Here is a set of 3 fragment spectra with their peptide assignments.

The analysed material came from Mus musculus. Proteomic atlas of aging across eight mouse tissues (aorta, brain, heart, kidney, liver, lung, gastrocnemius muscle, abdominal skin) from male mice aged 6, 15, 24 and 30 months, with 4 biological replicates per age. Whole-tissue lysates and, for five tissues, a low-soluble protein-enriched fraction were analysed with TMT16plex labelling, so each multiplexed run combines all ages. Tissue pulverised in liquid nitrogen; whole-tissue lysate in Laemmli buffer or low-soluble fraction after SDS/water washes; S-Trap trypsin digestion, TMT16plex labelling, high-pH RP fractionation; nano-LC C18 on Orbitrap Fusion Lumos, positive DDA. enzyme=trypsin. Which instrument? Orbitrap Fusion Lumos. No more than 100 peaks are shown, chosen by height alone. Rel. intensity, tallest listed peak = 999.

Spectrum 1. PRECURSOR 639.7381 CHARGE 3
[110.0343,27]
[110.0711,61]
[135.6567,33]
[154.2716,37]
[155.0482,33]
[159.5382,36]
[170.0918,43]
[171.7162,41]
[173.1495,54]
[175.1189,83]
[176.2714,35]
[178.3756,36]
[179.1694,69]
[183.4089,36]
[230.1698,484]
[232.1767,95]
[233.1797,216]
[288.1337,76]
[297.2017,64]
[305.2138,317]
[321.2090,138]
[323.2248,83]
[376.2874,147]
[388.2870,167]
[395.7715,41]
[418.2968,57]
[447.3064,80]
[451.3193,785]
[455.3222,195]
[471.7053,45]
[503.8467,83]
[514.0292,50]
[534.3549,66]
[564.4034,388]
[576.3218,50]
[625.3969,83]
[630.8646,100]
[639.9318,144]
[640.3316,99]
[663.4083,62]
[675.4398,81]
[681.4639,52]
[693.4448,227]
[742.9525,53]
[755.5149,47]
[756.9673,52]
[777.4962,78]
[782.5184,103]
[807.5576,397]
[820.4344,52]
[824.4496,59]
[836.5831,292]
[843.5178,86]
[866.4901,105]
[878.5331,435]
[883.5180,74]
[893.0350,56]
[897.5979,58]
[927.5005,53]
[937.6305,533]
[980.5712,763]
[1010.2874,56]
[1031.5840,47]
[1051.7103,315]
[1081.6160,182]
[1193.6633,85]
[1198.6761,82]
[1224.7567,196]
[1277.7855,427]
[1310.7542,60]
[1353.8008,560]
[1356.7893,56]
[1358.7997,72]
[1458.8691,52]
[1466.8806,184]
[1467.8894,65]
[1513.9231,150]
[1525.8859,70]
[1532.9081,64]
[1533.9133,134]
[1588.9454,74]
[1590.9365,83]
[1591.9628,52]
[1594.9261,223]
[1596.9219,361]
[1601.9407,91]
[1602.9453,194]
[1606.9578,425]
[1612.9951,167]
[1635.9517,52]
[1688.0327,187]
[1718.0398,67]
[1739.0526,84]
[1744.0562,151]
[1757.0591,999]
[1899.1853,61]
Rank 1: [TMTpro]-VK[TMTpro]TPW[Trp->Kynurenin]ELK[TMTpro]
Confidence: 0.90
Lower-ranked matches: none in contention
Mass error: +0.4 ppm | Residues whose order the peaks leave open: none
Explained peaks:
mz,ion
305.21,whole tag
376.29,a1
451.32,y1
564.40,y2
675.44,y3-H2O
693.44,y3
836.58,b2
866.49,y4-NH3
883.52,y4
937.63,b3
980.57,y5
1081.62,y6
1224.76,b5
1353.80,b6
1466.88,b7
1467.89,b7 iso1
1513.92,y7

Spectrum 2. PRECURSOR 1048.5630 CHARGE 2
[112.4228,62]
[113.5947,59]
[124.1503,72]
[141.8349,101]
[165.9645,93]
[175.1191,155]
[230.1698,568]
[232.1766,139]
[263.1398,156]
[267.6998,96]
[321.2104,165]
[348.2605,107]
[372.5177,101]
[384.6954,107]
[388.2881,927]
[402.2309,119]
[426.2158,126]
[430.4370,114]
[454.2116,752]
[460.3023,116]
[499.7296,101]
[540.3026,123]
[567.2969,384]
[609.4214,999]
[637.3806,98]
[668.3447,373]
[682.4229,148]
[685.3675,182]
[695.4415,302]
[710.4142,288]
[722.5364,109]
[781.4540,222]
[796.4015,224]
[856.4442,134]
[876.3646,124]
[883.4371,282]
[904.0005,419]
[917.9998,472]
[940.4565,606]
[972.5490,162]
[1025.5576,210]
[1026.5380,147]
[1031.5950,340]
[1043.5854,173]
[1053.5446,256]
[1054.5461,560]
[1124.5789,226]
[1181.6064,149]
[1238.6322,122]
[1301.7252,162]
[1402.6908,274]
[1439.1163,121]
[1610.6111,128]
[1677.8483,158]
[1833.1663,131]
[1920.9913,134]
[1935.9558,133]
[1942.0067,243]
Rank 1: [+304.2071]-C[+45.9877]LTQSGIAGGYK[+304.2071]PF
Confidence: 0.90
Lower-ranked matches: none in contention
Explained peaks:
mz,ion
263.14,y2
426.22,a1
454.21,b1
567.30,b2
668.34,b3
695.44,y3
710.41,internal-GGYK[+304.2071]
796.40,b4
883.44,b5
940.46,b6
972.55,y6
1043.59,y7
1053.54,b7
1124.58,b8
1181.61,b9
1238.63,b10

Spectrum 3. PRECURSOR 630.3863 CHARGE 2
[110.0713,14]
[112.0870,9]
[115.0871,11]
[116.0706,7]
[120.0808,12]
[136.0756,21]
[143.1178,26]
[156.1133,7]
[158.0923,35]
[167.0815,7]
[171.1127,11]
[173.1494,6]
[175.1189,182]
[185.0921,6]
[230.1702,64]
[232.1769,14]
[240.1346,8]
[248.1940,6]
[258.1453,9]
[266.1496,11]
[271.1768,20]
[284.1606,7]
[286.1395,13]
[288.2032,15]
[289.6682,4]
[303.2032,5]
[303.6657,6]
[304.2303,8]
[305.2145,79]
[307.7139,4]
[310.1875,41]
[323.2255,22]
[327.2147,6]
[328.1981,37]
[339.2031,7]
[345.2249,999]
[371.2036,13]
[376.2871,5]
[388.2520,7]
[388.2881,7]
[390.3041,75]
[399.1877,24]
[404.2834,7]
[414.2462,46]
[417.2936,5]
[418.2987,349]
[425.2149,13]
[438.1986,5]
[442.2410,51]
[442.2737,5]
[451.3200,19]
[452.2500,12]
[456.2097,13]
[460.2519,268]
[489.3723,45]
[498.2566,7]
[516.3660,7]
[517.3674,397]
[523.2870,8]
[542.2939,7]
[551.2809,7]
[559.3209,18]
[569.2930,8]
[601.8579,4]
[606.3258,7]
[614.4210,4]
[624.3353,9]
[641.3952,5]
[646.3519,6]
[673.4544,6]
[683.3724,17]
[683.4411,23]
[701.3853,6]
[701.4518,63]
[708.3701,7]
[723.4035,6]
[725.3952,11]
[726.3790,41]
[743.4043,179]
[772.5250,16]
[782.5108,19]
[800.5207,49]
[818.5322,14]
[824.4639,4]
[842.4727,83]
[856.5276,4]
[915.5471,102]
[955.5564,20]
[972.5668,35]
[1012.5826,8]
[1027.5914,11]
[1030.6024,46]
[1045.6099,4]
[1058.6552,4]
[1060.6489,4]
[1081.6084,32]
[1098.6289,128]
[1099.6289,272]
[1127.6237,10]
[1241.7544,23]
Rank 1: [TMTpro]-LVPSVN[Deamidated]GIR
Confidence: 0.99
Lower-ranked matches: none in contention
Mass error: +0.8 ppm | Residues whose order the peaks leave open: none
Explained peaks:
mz,ion
112.09,imm. R-NH3
143.12,internal-GI-CO
158.09,y1-NH3
167.08,internal-PS-H2O
171.11,internal-GI
175.12,y1
185.09,internal-PS
266.15,internal-VPS-H2O
271.18,y2-NH3
284.16,internal-VPS
286.14,internal-N[Deamidated]GI
288.20,y2
305.21,whole tag
327.21,y3-H2O
328.20,y3-NH3
345.22,y3
390.30,a1
399.19,internal-PSVN[Deamidated]
418.30,b1
442.24,y4-H2O
456.21,internal-PSVN[Deamidated]G
460.25,y4
489.37,a2
517.37,b2
542.29,y5-NH3
559.32,y5
569.29,internal-PSVN[Deamidated]GI
614.42,b3
646.35,y6
673.45,a4
683.44,b4-H2O
701.45,b4
725.40,y7-H2O
726.38,y7-NH3
743.40,y7
772.53,a5
782.51,b5-H2O
800.52,b5
824.46,y8-H2O
842.47,y8
915.55,b6
972.57,b7